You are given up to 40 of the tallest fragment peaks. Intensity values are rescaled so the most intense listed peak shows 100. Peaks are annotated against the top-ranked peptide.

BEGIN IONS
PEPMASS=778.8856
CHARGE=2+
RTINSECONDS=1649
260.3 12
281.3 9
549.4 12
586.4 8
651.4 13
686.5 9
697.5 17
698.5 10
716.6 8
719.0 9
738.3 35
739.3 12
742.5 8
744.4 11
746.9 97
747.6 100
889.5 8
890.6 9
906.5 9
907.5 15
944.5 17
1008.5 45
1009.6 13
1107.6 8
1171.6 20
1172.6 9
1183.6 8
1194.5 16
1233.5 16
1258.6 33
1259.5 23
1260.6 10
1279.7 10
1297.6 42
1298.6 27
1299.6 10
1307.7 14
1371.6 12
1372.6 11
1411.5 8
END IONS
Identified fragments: 1008.5: y8, 1297.6: b11, 1258.6: y10, 1298.6: b11 isotope, 1259.5: y10 isotope, 1171.6: y9, 907.5: y7, 651.4: y5, 1009.6: y8 isotope, 549.4: b5, 1371.6: y11, 260.3: y2, 1372.6: y11 isotope, 1279.7: b11-H2O, 906.5: b8, 281.3: b3-H2O, 1172.6: y9 isotope, 686.5: y11²⁺, 586.4: y9²⁺
Proposed sequence: GKLSYTQQM[+15.9949]EDLK
Est. probability: 99%
Modified residues: oxidation on M9 | Calculated monoisotopic mass: 1555.7552 Da | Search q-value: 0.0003 | Species: Mus musculus | Order taken from the database: G1-K2, M9-D11, L12-K13

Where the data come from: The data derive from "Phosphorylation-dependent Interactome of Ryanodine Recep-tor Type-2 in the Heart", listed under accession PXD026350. The sample under study is from Mus musculus. Proteins were subjected to digestion with trypsin. MS2 spectra: CID, acquired on LTQ Orbitrap Discovery. The fragment scans are low resolution (about ±0.5 m/z).